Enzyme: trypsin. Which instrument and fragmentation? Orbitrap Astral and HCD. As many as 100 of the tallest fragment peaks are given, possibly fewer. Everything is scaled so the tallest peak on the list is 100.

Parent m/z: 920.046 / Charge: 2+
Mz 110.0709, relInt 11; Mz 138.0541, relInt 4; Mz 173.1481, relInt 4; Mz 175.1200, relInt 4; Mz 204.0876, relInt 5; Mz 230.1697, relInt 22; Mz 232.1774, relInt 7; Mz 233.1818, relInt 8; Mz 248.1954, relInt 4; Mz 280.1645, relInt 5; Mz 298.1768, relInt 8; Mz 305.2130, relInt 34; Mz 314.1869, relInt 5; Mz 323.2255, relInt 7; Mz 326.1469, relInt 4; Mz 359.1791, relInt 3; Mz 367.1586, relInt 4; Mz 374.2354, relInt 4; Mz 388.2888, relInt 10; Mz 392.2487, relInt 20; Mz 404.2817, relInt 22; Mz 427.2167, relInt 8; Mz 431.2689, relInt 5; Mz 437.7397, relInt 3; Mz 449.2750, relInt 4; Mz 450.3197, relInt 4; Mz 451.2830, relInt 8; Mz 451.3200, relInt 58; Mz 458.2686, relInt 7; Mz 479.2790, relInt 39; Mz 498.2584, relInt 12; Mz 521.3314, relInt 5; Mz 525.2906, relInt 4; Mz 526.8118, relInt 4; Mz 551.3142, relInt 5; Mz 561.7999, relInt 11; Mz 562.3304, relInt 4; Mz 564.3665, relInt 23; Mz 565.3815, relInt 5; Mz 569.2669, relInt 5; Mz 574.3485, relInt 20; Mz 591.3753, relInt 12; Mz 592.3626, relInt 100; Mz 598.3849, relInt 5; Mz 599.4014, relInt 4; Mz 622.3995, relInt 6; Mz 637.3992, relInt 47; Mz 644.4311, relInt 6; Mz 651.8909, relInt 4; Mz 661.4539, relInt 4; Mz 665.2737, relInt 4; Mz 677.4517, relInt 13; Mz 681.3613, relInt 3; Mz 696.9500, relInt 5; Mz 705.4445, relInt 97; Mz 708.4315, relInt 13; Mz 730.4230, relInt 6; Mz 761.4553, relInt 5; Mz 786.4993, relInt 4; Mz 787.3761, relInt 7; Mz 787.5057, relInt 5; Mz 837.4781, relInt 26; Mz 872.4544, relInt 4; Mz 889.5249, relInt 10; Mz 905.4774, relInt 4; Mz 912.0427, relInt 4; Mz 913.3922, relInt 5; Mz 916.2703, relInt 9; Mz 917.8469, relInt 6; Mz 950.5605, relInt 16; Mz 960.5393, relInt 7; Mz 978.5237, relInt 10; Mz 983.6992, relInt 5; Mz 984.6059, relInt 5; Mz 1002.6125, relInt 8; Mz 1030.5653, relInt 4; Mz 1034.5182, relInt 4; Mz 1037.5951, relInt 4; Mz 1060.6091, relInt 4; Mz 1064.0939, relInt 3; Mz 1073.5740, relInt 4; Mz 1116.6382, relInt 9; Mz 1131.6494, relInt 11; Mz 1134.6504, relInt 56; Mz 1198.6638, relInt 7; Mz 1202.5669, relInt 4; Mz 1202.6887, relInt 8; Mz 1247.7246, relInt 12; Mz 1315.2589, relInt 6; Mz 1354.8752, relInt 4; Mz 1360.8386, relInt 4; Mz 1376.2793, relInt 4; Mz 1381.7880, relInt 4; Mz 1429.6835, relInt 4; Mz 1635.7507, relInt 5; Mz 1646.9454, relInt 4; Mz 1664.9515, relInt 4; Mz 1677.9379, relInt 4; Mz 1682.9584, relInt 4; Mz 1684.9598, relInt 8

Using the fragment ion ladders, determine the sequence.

The precursor, m/z 920.046 with charge state 2+, has neutral mass 1838.077 Da.

y series, read from the C-terminus, starting from water plus a proton (19.018):
y1 451.3200: +432.3022 = K(+304.21)
y2 637.3992: +186.0792 = W
y3 708.4315: +71.0323 = A
y4 837.4781: +129.0466 = E
y5 950.5605: +113.0824 = L/I
y6 1037.5951: +87.0346 = S
y7 1134.6504: +97.0553 = P
y8 1247.7246: +113.0742 = L/I
From the end of the y ladder to the whole peptide (MH+): 591.36 = perhaps M + R, after taking off the terminal +304.21 (order unknown)

b series, read from the N-terminus, beginning at a proton (1.007):
b1 392.2487: +391.2414 = S with the terminal +304.21
b2 479.2790: +87.0303 = S
b3 592.3626: +113.0836 = L/I
b4 705.4445: +113.0819 = L/I
b6 889.5249: +184.0804 = perhaps P + S (order unknown)
b7 1002.6125: +113.0876 = L/I
b8 1131.6494: +129.0369 = E
b9 1202.6887: +71.0393 = A
Whole peptide (MH+, less water) minus the last b ion: 618.39 = perhaps K(+304.21) + W (order unknown)

The peptide [TMTpro]-SSLLPSLEAWK[TMTpro] is the match, with a theoretical mass of 1838.080 Da. Note that the steps do not separate L from I.

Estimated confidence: 0.99
Fragment matches: b3 = 592.3626; b4 = 705.4445; y1 = 451.3200; y7 = 1134.6504; y2 = 637.3992; b2 = 479.2790; tag ion = 305.2130; y4 = 837.4781; a3 = 564.3665; b1 = 392.2487; b3-H2O = 574.3485; y5 = 950.5605; a4 = 677.4517; y3 = 708.4315; int PSLEA = 498.2584; y8 = 1247.7246; b8 = 1131.6494; b6 = 889.5249; y7-H2O = 1116.6382; int LPS = 298.1768; a2 = 451.2830; int PSLE = 427.2167; b9 = 1202.6887; b7 = 1002.6125; b7-H2O = 984.6059; int LPS-H2O = 280.1645; y6 = 1037.5951